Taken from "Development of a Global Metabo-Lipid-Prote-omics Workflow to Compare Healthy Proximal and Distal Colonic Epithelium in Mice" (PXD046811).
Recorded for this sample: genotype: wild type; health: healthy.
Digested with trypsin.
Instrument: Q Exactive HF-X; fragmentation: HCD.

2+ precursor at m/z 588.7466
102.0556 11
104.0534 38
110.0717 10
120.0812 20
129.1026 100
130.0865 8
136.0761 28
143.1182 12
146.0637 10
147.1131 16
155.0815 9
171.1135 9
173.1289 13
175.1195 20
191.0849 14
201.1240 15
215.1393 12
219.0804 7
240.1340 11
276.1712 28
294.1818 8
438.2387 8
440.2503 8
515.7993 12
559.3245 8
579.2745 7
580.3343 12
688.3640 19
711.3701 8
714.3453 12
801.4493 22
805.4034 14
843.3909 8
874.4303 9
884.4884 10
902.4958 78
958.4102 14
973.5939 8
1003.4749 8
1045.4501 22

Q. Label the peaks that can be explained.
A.
102.0556 → Imm-E
104.0534 → Imm-M
120.0812 → Imm-F
129.1026 → y1-18
130.0865 → y1-17
147.1131 → y1
191.0849 → a2
219.0804 → b2
294.1818 → y2
438.2387 → y4
714.3453 → y6
843.3909 → y7
958.4102 → y8
1045.4501 → y9

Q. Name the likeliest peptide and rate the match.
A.
- MSDEFEGSFK (very strong)
Probable co-eluting peptide: FKTIEEVVGR/2 at m/z 589.33, with y1 175.1195, b2 276.1712, y5 559.3245, y6 688.3640, y7 801.4493, y8 902.4958